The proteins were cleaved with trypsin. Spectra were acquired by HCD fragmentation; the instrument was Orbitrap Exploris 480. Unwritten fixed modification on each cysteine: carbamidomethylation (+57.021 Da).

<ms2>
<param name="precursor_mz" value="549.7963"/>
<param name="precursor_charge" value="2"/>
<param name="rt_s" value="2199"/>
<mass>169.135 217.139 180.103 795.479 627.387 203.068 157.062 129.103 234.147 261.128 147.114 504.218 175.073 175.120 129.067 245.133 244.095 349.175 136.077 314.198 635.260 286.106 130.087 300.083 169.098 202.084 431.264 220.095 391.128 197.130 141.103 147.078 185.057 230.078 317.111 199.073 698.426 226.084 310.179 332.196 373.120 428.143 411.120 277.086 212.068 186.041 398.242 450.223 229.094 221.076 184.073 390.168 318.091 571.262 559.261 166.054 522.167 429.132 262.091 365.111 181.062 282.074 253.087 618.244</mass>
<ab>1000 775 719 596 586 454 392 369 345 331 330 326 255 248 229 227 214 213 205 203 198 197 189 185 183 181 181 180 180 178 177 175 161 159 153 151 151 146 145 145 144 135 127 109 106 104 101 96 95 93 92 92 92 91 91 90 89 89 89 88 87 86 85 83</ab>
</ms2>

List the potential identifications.
1. SSEPAPVVGQK	99%

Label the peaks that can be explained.
795.479 y8 | 627.387 y6 | 157.062 b2-18 | 129.103 y1-18 | 147.114 y1 | 175.073 b2 | 314.198 y6^2 | 286.106 b3-18 | 130.087 y1-17 | 431.264 y4 | 147.078 a2 | 698.426 y7 | 332.196 y3 | 398.242 y8^2

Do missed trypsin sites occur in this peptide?
No, none.